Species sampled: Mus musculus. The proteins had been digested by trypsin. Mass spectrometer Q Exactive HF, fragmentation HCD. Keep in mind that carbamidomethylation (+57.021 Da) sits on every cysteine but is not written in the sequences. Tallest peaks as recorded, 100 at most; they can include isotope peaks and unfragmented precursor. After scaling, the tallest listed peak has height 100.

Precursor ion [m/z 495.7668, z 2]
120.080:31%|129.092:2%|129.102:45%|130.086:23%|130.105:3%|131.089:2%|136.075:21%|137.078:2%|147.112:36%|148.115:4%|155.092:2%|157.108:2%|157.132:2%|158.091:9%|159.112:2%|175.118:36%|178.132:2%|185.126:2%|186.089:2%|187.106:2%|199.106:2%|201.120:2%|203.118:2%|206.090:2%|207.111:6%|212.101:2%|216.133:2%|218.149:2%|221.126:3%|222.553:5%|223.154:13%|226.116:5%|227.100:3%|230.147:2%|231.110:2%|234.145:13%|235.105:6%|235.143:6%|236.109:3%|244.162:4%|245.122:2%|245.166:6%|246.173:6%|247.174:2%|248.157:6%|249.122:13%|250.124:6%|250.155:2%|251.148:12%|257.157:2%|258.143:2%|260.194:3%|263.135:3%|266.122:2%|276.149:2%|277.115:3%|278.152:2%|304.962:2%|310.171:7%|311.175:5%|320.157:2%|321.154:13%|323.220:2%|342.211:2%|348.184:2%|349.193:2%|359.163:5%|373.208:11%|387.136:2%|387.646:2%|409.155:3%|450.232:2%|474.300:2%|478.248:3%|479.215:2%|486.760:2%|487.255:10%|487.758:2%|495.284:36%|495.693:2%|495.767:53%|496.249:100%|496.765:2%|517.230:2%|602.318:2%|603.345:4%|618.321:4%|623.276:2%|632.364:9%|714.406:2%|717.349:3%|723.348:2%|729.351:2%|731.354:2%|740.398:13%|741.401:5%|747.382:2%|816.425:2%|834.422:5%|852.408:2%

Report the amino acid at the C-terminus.
R, that is, arginine.

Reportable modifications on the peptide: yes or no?
No, none.

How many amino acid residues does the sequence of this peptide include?
9 residues.

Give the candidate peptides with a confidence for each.
RSDSAISVR
Reliability: 0.98

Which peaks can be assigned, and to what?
{"175.12": "y1+", "474.30": "y4+", "632.36": "y6+", "747.38": "y7+", "834.42": "y8+", "359.16": "b3+", "517.23": "b5+", "717.35": "b7+", "816.43": "b8+", "157.11": "y1-H2O+", "158.09": "y1-NH3+", "257.16": "y2-NH3+", "486.76": "precursor-H2O++", "487.26": "precursor-NH3++", "495.77": "precursor++", "487.76": "precursor-NH3++ 13C"}

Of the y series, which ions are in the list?
y1, y4, y6, y7 and y8.